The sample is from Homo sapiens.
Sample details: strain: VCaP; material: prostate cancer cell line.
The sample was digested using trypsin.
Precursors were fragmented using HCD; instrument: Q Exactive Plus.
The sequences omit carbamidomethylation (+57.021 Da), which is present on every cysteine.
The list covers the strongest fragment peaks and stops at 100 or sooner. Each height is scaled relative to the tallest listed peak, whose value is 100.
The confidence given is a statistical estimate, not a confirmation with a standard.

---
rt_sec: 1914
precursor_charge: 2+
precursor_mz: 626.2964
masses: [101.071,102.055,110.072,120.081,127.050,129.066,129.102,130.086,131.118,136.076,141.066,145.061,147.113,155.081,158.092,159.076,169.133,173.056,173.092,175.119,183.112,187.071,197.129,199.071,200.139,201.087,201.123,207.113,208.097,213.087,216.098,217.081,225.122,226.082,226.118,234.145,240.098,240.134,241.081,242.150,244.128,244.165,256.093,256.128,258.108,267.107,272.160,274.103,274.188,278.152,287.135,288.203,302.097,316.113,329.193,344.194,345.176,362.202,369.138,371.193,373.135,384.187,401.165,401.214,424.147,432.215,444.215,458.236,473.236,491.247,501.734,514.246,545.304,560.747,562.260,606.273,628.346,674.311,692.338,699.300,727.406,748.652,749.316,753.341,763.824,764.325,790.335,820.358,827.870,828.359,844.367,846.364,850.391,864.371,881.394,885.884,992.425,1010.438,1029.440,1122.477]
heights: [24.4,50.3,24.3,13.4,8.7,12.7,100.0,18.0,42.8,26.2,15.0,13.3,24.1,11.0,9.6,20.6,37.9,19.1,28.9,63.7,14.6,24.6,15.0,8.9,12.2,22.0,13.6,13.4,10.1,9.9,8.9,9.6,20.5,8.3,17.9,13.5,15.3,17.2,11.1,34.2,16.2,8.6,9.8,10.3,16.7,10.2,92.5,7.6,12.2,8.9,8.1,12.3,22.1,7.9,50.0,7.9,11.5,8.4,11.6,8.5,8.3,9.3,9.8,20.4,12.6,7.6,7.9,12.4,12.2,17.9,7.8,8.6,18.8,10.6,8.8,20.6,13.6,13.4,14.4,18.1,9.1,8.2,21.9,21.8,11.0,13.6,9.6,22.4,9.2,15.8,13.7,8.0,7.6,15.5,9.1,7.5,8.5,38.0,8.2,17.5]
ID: LQEQFDEQSK
Probability: 99%
Mods: none
Bonds covered: 8 of 9
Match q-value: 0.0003
From protein: Golgin subfamily B member 1 (GOLGB1, Q14789)
Taxon: Homo sapiens
Assignments: y1-H2O+ 129.10; immonium E 102.06; y8+ 1010.44; b2+ 242.15; immonium Q 101.07; y1+ 147.11; y6+ 753.34; y5+ 606.27; b2-NH3+ 225.12; y1-NH3+ 130.09; y4+ 491.25; y7-NH3+ 864.37; y2+ 234.15; immonium F 120.08; y4-H2O+ 473.24; y3-NH3+ 345.18; y9-H2O++ 560.75; y7+ 881.39; b3+ 371.19; y8-H2O+ 992.43; y3+ 362.20; y3-H2O+ 344.19